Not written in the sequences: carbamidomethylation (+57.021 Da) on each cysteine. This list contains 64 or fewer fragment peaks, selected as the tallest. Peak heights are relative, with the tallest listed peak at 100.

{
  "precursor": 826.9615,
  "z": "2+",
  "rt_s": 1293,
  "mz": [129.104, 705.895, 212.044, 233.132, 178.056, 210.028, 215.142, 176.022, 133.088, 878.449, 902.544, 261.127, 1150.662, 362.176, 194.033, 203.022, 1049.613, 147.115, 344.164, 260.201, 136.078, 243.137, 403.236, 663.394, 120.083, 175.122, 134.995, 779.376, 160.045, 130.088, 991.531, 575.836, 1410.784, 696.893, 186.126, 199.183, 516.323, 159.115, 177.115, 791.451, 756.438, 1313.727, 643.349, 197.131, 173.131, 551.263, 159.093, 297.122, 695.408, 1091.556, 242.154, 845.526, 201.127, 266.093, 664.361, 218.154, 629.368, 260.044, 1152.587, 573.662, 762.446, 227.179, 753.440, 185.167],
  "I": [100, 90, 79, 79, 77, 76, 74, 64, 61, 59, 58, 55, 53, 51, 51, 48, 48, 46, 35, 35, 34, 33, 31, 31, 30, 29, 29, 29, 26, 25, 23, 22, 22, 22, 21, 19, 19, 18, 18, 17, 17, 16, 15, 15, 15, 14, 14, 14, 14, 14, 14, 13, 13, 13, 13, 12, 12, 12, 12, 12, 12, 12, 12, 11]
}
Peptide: ELPYTFGGGTKLEIK
Probability: 0.90
Formula: C77H121N17O23; Theoretical neutral mass: 1651.8821 Da; Precursor error: +15.9 ppm; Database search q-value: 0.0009; Observed mass: 1651.908 Da; Residues the ladder does not order: E1-L2, G8-E13
Fragment matches:
- immonium F, 120.083
- y1-H2O+, 129.104
- y1-NH3+, 130.088
- immonium Y, 136.078
- y1+, 147.115
- a2+, 215.142
- b2+, 243.137
- y2+, 260.201
- int(PYT-H2O), 344.164
- int(PYT), 362.176
- y11++, 575.836
- y13-H2O++, 696.893
- y13++, 705.895
- y8+, 845.526
- y9+, 902.544
- y10+, 1049.613
- y11+, 1150.662
- y12+, 1313.727
- y13+, 1410.784

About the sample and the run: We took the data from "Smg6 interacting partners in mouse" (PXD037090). Sampled organism(s): Mus musculus. Sample conditions: material: testis lysate; treatment: immunoprecipitation with anti-SMG7. Proteins were digested with trypsin. For these measurements the instrument was LTQ Orbitrap Elite and fragmentation was done by HCD.